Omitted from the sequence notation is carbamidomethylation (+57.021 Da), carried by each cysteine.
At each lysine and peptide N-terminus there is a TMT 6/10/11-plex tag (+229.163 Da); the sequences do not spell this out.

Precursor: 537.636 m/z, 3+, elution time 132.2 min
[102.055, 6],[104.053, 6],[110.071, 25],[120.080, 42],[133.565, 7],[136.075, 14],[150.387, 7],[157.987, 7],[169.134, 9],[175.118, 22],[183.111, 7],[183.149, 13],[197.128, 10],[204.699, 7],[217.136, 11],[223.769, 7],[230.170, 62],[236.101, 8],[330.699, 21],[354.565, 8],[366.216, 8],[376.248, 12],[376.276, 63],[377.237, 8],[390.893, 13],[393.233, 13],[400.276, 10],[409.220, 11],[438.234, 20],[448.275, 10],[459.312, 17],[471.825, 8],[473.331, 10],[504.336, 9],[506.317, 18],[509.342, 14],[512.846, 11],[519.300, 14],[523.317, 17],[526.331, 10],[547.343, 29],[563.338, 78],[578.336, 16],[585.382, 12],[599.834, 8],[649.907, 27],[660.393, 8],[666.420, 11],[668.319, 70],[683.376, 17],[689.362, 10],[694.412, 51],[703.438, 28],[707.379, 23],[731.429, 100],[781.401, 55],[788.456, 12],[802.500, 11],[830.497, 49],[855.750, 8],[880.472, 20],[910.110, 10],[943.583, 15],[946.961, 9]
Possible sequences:
- YLGPAVLMQAYR (firm)
Modifications: only the fixed ones
Monoisotopic mass: 1609.8853 Da
Bond coverage: 9 of 11
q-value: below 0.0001
Source protein: Succinate dehydrogenase [ubiquinone] iron-sulfur subunit, mitochondrial (SDHB, A0ABI7ZAK4)
Protein positions: 207-218
Species: Felis catus
Measured neutral mass: 1609.886 Da
Order not fixed by the main ion series: M8-Q9, A10-Y11
Identified fragments: 731.429 [b5]; 563.338 [b3]; 668.319 [y5]; 230.170 [intact tag]; 781.401 [y6]; 830.497 [b6]; 703.438 [a5]; 175.118 [y1]; 880.472 [y7]; 506.317 [b2]; 943.583 [b7]; 136.075 [imm(Y)]; 393.233 [b1]; 802.500 [a6]; 409.220 [y3]; 660.393 [b4]; 104.053 [imm(M)]
Further peaks fit a co-eluting peptide: AFVFPIESDK, 3+, precursor 537.64. Ions: 376.276 [y1]; 448.275 [b2]; 547.343 [b3]; 578.336 [y3]; 694.412 [b4]; 707.379 [y4]

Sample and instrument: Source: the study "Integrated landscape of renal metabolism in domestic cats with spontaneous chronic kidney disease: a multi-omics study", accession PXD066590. Organism of origin: Felis catus. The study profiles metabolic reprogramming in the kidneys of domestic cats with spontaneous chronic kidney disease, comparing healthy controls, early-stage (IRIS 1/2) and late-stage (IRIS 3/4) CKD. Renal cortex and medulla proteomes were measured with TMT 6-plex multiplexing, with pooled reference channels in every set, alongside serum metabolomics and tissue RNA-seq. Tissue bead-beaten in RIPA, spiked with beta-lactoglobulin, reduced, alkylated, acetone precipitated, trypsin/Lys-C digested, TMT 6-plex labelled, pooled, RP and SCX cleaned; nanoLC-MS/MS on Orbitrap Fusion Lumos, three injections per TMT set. Experimental condition: material: kidney medulla. Peptides were produced with trypsin as the protease. Recorded on Orbitrap Fusion Lumos.